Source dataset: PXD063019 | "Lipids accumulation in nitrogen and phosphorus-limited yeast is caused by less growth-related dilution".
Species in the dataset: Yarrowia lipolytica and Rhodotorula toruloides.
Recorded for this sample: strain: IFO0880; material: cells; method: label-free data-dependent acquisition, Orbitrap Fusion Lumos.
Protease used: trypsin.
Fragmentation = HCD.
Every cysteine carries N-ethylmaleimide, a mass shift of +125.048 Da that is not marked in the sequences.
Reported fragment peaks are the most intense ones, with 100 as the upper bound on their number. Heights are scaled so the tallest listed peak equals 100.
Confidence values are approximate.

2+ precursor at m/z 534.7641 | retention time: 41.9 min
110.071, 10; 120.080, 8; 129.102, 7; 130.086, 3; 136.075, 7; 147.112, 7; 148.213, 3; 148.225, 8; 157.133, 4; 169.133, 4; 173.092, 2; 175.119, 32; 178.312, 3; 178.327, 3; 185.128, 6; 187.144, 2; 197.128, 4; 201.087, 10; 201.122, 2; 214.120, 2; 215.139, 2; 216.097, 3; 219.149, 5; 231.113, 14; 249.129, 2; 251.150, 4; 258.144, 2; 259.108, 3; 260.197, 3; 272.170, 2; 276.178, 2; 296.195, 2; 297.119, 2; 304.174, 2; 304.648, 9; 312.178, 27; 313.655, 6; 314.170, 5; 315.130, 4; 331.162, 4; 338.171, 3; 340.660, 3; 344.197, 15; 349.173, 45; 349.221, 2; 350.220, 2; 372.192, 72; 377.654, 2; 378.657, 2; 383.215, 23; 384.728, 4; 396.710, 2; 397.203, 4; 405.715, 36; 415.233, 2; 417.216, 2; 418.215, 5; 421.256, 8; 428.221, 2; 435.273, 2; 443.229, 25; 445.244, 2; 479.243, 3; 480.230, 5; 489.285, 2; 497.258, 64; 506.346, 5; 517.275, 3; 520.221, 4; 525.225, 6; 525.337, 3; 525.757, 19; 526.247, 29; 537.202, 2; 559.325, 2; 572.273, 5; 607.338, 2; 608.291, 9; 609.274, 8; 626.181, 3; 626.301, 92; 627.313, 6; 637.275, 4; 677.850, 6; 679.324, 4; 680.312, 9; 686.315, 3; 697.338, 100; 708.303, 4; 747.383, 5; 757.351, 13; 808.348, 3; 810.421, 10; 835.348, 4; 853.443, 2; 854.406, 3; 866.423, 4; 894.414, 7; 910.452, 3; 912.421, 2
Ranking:
1. [Gln->pyro-Glu]-QFLAENAHR	99%
Monoisotopic mass: 1067.5148 Da
Explained peaks:
110.071  H immonium
120.080  F immonium
157.133  int LA-CO
173.092  int AE-CO
175.119  y1+
185.128  int LA
201.087  int AE
231.113  a2+
259.108  b2+
297.119  int AEN-H2O
304.648  y5-H2O++
312.178  y2+
313.655  y5++
314.170  int LAE
315.130  int AEN
340.660  y6-NH3++
344.197  a3+
349.173  y6++
372.192  b3+
383.215  y3+
396.710  y7-H2O++
397.203  y7-NH3++
405.715  y7++
415.233  a4+
443.229  b4+
480.230  y4-NH3+
497.258  y4+
525.757  p-H2O++
526.247  p-NH3++
572.273  b5+
608.291  y5-H2O+
609.274  y5-NH3+
626.301  y5+
679.324  y6-H2O+
680.312  y6-NH3+
686.315  b6+
697.338  y6+
757.351  b7+
810.421  y7+
894.414  b8+